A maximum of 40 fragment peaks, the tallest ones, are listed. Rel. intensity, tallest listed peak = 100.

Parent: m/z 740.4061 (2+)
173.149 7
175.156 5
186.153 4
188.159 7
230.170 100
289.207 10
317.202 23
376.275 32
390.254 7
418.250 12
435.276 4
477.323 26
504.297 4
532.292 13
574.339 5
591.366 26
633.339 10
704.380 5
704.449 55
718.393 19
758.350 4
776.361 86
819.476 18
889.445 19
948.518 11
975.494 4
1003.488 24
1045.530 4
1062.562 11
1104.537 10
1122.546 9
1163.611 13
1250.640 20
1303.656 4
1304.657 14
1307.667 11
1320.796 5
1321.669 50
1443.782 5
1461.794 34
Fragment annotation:
cleaved tag	230.170
b(5)	776.361
y(4)	704.449
y(1)	376.275
y(2)	477.323
y(3)	591.366
b(7)	1003.488
b(1)	317.202
b(6)	889.445
y(5)	819.476
y(8)	1163.611
b(3)	532.292
b(2)	418.250
y(6)	948.518
y(7)	1062.562
a(1)	289.207
b(8)	1104.537
a(2)	390.254
y(3)-NH3	574.339
a(3)	504.297
b(5)-H2O	758.350
a(7)	975.494
y(7)-NH3	1045.530
First choice: [+229.1629]-STNEDLNTK[+229.1629]
Match confidence: 99%
Alternatives: none close
PTMs: a TMT 6/10/11-plex tag on the N-terminus and a TMT 6/10/11-plex tag on K9
Share of listed intensity explained: 71%
Bonds covered: 8 of 8
Protein match: Serine-aspartate repeat-containing protein D (sdrD, Q99W47)
Residues the ladder does not order: none

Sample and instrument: The sample comes from Staphylococcus aureus. Two-dimensional thermal proteome profiling (temperature and ticagrelor concentration) was used to find proteins whose stability or abundance changes when Staphylococcus aureus lysate or live cells are exposed to the antiplatelet drug ticagrelor. This was part of a study of drug combinations in Gram-positive bacteria, where ticagrelor synergised with cationic antibiotics. Sample details: tmt mix: ticagrelor doses and temperatures (2D thermal proteome profiling). enzyme=trypsin. Analysis was carried out on Q Exactive.